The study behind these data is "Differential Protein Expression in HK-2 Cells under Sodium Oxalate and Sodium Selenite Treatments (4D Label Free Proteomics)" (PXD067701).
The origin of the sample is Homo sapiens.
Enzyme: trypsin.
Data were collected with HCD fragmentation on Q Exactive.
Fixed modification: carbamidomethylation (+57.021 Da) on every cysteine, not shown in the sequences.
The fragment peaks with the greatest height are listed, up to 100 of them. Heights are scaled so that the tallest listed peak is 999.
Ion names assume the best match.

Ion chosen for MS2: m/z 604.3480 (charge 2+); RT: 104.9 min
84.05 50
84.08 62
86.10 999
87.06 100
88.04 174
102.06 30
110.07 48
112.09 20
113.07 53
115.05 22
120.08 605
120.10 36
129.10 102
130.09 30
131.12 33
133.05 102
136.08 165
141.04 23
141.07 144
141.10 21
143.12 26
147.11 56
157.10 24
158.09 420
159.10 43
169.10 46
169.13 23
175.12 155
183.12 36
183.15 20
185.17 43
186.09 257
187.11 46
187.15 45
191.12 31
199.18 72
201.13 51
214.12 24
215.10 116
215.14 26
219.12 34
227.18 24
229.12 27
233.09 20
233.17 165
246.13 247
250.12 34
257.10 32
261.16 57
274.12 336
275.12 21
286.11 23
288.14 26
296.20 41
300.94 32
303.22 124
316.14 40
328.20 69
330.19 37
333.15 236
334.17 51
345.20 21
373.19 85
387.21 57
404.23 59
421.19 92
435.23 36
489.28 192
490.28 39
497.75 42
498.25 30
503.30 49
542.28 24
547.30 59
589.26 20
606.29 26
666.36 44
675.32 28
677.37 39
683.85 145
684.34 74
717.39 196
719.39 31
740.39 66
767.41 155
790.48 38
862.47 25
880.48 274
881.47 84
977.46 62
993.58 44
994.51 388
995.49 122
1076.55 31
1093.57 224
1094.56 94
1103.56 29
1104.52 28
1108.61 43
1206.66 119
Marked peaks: y1 +K 147.11 | y3 +AW 404.23 | y4 +V 503.30 | y5 +Y 666.36 | y6 +T 767.41 | y7 +L 880.48 | y8 +I 993.58 | y9 +D 1108.61 | b2 +VD 215.10 | y1-18 129.10 | y1-17 130.09 | y3-17 387.21 | y7-18 862.47 | a2 187.11 | K-17 immonium 84.08 | L/I immonium 86.10 | D immonium 88.04 | Y immonium 136.08
Proposed sequence: VDILTYVAWK [0.99]
Formula: C59H90N12O15 | Error: +13.7 ppm | Intensity explained: 27% | Backbone bonds with an ion: 8 of 9 | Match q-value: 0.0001 | Stretches of unproven order: A8-W9